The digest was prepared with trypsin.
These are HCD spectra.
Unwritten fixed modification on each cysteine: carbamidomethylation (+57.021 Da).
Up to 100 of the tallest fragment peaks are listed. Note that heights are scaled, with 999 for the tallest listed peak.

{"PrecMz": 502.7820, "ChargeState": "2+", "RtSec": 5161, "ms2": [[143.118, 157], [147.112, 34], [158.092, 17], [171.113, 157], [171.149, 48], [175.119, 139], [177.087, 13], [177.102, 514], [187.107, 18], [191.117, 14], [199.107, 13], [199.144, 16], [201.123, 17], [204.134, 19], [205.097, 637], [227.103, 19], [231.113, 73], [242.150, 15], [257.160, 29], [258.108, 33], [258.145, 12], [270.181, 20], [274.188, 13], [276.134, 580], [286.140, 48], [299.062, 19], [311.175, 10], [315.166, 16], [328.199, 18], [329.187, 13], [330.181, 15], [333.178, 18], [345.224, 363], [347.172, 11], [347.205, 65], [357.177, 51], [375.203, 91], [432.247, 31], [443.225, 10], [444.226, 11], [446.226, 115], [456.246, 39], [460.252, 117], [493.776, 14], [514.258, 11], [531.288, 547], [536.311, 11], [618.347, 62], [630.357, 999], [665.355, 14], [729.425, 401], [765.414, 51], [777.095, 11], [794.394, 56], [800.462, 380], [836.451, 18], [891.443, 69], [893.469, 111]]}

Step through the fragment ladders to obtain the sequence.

The precursor has m/z 502.7820 and charge 2+, which gives a neutral mass of 1003.549 Da.

y ladder, read from the C-terminal end, beginning with water plus a proton (19.018):
y1 175.119: +156.101 = R
y2 274.188: +99.069 = V
y3 345.224: +71.036 = A
y4 460.252: +115.028 = D
y5 531.288: +71.036 = A
y6 630.357: +99.069 = V
y7 729.425: +99.068 = V
y8 800.462: +71.037 = A
From: last y ion; to: whole peptide (MH+); difference: 204.09 = possibly F + G

b series (read from the N-terminus; start 1.007, a proton):
b2 205.097: +204.090 = possibly F + G
b3 276.134: +71.037 = A
b4 375.203: +99.069 = V

Putting the steps together: <gap 204.090>AVVADAVR. This is not a full sequence.

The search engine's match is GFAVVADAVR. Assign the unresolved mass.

- GF: calculated 204.090, observed 204.090
Total: 1003.545 Da calculated, 1003.549 Da from the precursor.

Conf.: 99%
Explained peaks: 143.118 (internal-AV-CO); 158.092 (y1-NH3); 171.113 (internal-AV); 171.149 (internal-VV-CO); 175.119 (y1); 177.102 (a2); 199.144 (internal-VV); 205.097 (b2); 257.160 (y2-NH3); 258.108 (internal-ADA); 270.181 (internal-AVV); 274.188 (y2); 276.134 (b3); 286.140 (internal-VAD); 328.199 (y3-NH3); 345.224 (y3); 347.205 (a4); 357.177 (internal-VADA); 375.203 (b4); 443.225 (y4-NH3); 460.252 (y4); 493.776 (precursor-H2O++); 514.258 (y5-NH3); 531.288 (y5); 630.357 (y6); 729.425 (y7); 800.462 (y8)
Further peaks fit a co-eluting peptide: LPEEFLEK/2 at m/z 502.77, with 147.112 (y1); 536.311 (y4); 665.355 (y5); 794.394 (y6); 891.443 (y7)